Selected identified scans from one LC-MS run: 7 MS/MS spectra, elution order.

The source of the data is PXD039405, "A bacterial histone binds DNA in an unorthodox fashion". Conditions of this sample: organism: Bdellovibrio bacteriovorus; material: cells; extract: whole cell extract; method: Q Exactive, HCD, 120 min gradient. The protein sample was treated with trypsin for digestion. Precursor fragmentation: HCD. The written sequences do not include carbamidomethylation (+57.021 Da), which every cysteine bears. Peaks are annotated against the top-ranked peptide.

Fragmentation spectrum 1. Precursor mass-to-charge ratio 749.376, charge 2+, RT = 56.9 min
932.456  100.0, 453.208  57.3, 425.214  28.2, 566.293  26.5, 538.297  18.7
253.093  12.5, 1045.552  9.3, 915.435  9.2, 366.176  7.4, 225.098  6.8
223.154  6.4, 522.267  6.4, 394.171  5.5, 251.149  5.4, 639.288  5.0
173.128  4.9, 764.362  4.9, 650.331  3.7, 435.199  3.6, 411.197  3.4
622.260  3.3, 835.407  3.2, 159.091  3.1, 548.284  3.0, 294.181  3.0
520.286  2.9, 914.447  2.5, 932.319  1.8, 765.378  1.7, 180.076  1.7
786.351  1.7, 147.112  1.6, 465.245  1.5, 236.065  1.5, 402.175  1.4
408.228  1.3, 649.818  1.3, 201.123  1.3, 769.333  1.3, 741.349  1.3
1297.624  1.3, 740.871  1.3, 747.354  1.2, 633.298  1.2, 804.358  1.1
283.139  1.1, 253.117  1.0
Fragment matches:
147.112 y_1
173.128 a_2
201.123 b_2
223.154 int HI-CO
225.098 int DH-CO
251.149 int HI
253.093 int DH
283.139 int PAN
294.181 y_2
366.176 int IDH
408.228 y_3
411.197 int PANQ
425.214 a_4
435.199 b_4-H2O
453.208 b_4
465.245 y_4
522.267 y_5
538.297 a_5
548.284 b_5-H2O
566.293 b_5
633.298 y_6-NH3
650.331 y_6
764.362 y_7
835.407 y_8
915.435 y_9-NH3
932.456 y_9
1297.624 y_12
Matches:
1) SIDHIPANQGGNFK: 0.99
Protein: Glutamate-1-semialdehyde 2,1-aminomutase (hemL, Q6MHT9)
Residues: 369-382
Protein's organism: Bdellovibrio bacteriovorus
Measured neutral mass: 1496.737 Da

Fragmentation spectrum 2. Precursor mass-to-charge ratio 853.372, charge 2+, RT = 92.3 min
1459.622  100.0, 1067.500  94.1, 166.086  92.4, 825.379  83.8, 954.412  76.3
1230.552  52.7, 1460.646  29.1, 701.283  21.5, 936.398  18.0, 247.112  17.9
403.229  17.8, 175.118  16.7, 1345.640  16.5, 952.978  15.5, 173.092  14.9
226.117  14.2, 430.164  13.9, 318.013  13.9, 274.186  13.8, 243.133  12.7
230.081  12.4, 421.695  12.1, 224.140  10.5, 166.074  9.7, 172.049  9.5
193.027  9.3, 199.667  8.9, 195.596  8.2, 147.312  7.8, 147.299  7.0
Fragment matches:
175.118 y_1
243.133 int LE
247.112 b_2
274.186 y_2
403.229 y_3
825.379 y_7
936.398 y_8-H2O
954.412 y_8
1067.500 y_9
1230.552 y_10
1459.622 y_12
Matches:
1) VM[Oxidation]NDYLEGSYDEVR: 0.99
Protein: ATP synthase gamma chain (atpG, Q6MGM6)
Residues: 156-169
Protein's organism: Bdellovibrio bacteriovorus
Measured neutral mass: 1704.729 Da

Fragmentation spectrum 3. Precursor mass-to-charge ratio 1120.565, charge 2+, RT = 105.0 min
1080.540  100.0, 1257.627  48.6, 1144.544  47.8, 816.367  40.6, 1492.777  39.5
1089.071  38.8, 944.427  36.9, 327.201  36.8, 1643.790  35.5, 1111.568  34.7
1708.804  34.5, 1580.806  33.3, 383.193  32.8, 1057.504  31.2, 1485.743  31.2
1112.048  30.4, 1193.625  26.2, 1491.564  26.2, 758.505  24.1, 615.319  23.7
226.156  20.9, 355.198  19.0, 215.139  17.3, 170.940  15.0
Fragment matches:
215.139 a_2
355.198 int TGPV
383.193 b_4-H2O
816.367 y_6
944.427 y_7
1057.504 y_8
1080.540 y_9-CH4SO
1111.568 precursor-H2O^2
1112.048 precursor-NH3^2
1144.544 y_9
1193.625 y_10-CH4SO
1257.627 y_10
1485.743 y_12
1492.777 y_13-CH4SO
Matches:
1) EITGPVSAEVISLQHEEM[Oxidation]VR: 0.90
Protein: Probable transaldolase (tal, Q6MRM6)
Residues: 49-68
Protein's organism: Bdellovibrio bacteriovorus
Measured neutral mass: 2239.115 Da

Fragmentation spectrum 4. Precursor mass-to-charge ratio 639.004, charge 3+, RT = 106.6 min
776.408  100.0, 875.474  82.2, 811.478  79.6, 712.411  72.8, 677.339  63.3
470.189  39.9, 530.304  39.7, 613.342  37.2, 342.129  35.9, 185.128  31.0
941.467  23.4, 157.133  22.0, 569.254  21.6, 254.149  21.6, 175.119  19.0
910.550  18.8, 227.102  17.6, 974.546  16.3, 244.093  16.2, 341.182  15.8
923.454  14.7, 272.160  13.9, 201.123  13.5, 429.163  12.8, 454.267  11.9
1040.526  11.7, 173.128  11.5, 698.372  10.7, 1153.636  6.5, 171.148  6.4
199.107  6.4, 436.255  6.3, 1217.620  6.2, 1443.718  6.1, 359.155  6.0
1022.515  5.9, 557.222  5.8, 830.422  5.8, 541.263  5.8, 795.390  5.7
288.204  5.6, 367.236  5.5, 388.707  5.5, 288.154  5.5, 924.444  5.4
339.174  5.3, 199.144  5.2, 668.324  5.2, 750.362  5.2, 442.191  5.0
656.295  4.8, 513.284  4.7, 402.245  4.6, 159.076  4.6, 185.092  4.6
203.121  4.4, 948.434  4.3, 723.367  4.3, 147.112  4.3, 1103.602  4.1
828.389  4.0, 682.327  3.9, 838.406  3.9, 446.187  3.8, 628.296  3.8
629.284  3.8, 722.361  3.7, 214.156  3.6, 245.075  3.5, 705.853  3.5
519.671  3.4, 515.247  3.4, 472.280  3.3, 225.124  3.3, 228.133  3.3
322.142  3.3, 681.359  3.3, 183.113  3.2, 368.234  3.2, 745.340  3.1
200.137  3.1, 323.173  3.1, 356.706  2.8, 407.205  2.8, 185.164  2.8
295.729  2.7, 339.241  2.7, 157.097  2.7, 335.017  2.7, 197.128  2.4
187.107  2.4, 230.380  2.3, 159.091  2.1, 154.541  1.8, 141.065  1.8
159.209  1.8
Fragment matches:
141.065 int AS-H2O
157.097 int SP-CO
157.133 a_2
159.076 int AS
171.148 int VV-CO
173.128 int SL-CO
175.119 y_1
183.113 int SL-H2O
185.092 int SP
185.128 b_2
199.107 int PE-CO
199.144 int VV
200.137 int QV-CO
201.123 int SL
227.102 int PE
228.133 int QV
244.093 int DQ
245.075 int ED
254.149 b_3-H2O
272.160 b_3
288.154 int SLS
288.204 y_2
339.174 y_5^2
342.129 int PED
356.706 y_6-CH4SO^2
367.236 b_4-H2O
388.707 y_6^2
402.245 y_3
429.163 int SPED
454.267 b_5-H2O
470.189 int PEDQ
472.280 b_5
513.284 y_4-NH3
530.304 y_4
569.254 int PEDQV
613.342 y_5-CH4SO
668.324 int PEDQVV
677.339 y_5
698.372 b_7
712.411 y_6-CH4SO
722.361 y_12^2
776.408 y_6
795.390 b_8-H2O
811.478 y_7-CH4SO
875.474 y_7
910.550 y_8-CH4SO
923.454 b_9-H2O
941.467 b_9
974.546 y_8
1022.515 b_10-H2O
1040.526 b_10
1153.636 y_10-CH4SO
1217.620 y_10
1443.718 y_12
Matches:
1) IASLSPEDQVVVM[Oxidation]QNLR: 0.99
Protein: Iron-containing redox enzyme family protein (Bd2464, Q6MKD5)
Residues: 174-190
Protein's organism: Bdellovibrio bacteriovorus
Measured neutral mass: 1913.990 Da

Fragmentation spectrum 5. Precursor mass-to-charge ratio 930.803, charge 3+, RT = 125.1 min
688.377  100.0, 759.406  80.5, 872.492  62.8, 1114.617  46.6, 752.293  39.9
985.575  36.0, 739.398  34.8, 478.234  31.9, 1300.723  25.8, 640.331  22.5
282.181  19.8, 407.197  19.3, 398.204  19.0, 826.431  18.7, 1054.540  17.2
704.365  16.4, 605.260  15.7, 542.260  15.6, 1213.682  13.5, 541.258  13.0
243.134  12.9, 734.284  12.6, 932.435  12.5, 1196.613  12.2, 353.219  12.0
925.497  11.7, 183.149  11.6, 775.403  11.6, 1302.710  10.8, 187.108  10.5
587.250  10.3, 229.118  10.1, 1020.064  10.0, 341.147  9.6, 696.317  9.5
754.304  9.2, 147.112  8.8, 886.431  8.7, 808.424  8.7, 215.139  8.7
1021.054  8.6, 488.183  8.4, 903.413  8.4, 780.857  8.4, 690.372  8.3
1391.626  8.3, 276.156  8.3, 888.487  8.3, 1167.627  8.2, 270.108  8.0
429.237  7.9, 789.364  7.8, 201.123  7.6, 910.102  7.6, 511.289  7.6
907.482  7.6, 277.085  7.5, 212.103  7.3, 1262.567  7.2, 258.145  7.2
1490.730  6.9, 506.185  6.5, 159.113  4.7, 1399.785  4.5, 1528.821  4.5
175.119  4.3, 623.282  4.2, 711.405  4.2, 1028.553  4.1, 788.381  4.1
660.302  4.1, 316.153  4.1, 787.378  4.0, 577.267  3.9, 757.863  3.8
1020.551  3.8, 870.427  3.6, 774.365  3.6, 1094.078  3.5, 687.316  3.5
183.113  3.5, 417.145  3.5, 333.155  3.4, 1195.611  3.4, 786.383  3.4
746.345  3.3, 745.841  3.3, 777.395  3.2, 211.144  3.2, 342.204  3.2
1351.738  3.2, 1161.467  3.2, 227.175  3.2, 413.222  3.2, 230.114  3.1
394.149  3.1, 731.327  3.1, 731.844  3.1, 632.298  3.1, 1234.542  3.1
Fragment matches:
147.112 y_1
159.113 int VS-CO
183.149 int PI-CO
187.108 int VS
201.123 int EV-CO
211.144 int PI
212.103 b_3-H2O
215.139 int IE-CO
227.175 int LI
229.118 int EV
230.114 b_3
243.134 int IE
258.145 y_2-H2O
270.108 int PGD
276.156 y_2
277.085 int EM[Oxidation]
282.181 int IAP
341.147 b_4-H2O
342.204 int IEV
353.219 int APIA
394.149 int M[Oxidation]VM[Oxidation]
398.204 int PGDK
407.197 y_3
413.222 int PIAM
417.145 int M[Oxidation]PGD
429.237 int IEVS
478.234 y_4
488.183 b_5-H2O
506.185 b_5
511.289 int PGDKI
541.258 b_6-CH4SO
577.267 a_6
587.250 b_6-H2O
605.260 b_6
623.282 b_12-NH3^2
640.331 int PGDKIE
687.316 b_13-H2O^2
688.377 y_6
696.317 b_13^2
734.284 b_7-H2O
745.841 b_14^2
746.345 b_14^2 isotope
752.293 b_7
759.406 y_7
780.857 b_15-NH3^2
789.364 b_15^2
872.492 y_8
903.413 b_17^2
985.575 y_9
1020.064 y_19^2
1114.617 y_10
1213.682 y_11
1262.567 b_12
1300.723 y_12
1391.626 b_13
1399.785 y_13
1528.821 y_14
Matches:
1) AGTEM[Oxidation]VM[Oxidation]PGDKIEVSVELIAPIAMEK: 0.99
Protein: Elongation factor Tu (tuf, Q6MJ00)
Residues: 348-373
Protein's organism: Bdellovibrio bacteriovorus
Measured neutral mass: 2789.387 Da

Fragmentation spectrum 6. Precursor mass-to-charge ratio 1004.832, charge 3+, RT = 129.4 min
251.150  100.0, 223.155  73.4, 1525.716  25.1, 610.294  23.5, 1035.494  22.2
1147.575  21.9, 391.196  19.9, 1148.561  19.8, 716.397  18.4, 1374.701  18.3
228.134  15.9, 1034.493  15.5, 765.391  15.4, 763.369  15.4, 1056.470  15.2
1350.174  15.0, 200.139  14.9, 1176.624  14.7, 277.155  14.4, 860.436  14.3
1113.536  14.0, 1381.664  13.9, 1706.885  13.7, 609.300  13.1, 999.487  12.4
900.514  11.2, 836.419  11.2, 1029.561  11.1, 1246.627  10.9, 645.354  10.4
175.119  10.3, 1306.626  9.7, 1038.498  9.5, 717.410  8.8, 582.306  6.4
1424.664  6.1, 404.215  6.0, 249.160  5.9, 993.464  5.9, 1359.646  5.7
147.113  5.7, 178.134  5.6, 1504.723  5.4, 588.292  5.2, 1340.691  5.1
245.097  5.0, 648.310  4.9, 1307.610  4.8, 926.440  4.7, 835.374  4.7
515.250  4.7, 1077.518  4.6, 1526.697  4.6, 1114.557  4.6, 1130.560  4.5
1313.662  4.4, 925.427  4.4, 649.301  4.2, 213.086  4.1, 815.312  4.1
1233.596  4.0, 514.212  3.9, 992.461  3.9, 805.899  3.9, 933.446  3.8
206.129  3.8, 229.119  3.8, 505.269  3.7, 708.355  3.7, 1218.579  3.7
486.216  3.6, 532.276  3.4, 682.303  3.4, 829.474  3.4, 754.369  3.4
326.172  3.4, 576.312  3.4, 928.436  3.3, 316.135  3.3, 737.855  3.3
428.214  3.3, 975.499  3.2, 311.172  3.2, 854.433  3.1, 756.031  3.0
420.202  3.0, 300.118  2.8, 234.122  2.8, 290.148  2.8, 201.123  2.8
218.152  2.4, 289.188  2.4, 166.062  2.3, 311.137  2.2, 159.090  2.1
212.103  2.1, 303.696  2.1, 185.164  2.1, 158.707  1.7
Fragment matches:
147.113 y_1
200.139 y_2-H2O
201.123 y_2-NH3
218.152 y_2
223.155 a_2
251.150 b_2
289.188 y_3
316.135 int PM[Oxidation]A
326.172 int PLD
404.215 y_4
428.214 int ALQD
515.250 y_5-NH3
532.276 y_5
576.312 b_5
588.292 b_10^2
645.354 y_6
716.397 y_7
737.855 b_13^2
829.474 y_8
860.436 b_7
900.514 y_9
992.461 b_17^2
1029.561 y_10
1176.624 y_11
1306.626 b_11
1381.664 y_25^2
1424.664 b_26-H2O^2
1706.885 y_16
Matches:
1) HLPLDFHPM[Oxidation]AMPAAQYFEAIALQDAAK: 0.90
2) HLPLDFHPMAM[Oxidation]PAAQYFEAIALQDAAK: 0.10
The site of the modification is ambiguous.
Protein: Thiol:disulfide interchange protein (B9G79_14560, A0A1Z3NB67)
Residues: 138-164
Protein's organism: Bdellovibrio bacteriovorus
Measured neutral mass: 3011.474 Da
Probably mixed in: NIYLPTDEAADDATPDSINYAGVTFADR [z=3] - y_1 175.119, b_2 228.134, y_2 290.148, b_3 391.196, y_5 609.300, y_7 765.391, y_9 999.487, y_10 1113.536

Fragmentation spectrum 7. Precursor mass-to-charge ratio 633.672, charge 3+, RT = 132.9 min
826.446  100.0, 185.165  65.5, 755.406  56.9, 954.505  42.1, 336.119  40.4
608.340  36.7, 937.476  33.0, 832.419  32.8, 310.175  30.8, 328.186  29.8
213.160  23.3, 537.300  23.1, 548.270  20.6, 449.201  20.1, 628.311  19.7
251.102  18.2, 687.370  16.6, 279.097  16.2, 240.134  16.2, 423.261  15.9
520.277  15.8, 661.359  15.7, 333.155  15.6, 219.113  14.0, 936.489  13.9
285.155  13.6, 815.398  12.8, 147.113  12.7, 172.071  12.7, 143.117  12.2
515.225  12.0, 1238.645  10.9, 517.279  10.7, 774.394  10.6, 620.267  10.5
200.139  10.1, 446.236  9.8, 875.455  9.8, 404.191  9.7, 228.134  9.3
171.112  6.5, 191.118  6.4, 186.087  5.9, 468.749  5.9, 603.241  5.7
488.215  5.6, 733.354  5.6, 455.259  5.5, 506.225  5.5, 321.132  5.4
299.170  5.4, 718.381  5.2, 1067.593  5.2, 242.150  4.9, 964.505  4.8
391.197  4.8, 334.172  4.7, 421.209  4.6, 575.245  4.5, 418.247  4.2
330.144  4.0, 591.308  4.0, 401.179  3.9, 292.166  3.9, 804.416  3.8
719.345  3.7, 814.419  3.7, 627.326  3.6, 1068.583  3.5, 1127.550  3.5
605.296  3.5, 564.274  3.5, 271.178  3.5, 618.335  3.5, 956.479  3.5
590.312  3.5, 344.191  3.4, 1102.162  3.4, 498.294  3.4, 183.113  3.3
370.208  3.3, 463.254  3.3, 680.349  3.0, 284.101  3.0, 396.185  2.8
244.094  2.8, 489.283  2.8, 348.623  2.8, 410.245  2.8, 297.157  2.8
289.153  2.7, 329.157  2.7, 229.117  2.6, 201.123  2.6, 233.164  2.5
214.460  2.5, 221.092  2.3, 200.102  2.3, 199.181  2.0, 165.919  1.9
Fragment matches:
143.117 int GL-CO
147.113 y_1
171.112 int GL
172.071 int GN
185.165 a_2
186.087 int AN
191.118 int AF-CO
200.102 int QA
200.139 int NI-CO
213.160 b_2
219.113 int AF
221.092 int YG
228.134 int NI
242.150 int IQ
251.102 int DY-CO
279.097 int DY
285.155 int LGN
292.166 y_2-H2O
299.170 int ANL
310.175 y_2
328.186 b_3
333.155 int FAN
336.119 int DYG
391.197 int NLY
404.191 int AFAN
423.261 y_3
446.236 int FANL
449.201 int DYGL
520.277 y_4-NH3
537.300 y_4
548.270 b_5
608.340 y_5
661.359 b_6
718.381 b_7
755.406 y_6
814.419 b_8-H2O
815.398 b_8-NH3
826.446 y_7
832.419 b_8
937.476 y_8-NH3
954.505 y_8
1067.593 y_9
1238.645 y_11
Matches:
1) IVDYGLGNIQAFANLYK: 0.99
Protein: Imidazole glycerol phosphate synthase subunit HisH (hisH, P60597)
Residues: 4-20
Protein's organism: Bdellovibrio bacteriovorus
Measured neutral mass: 1897.994 Da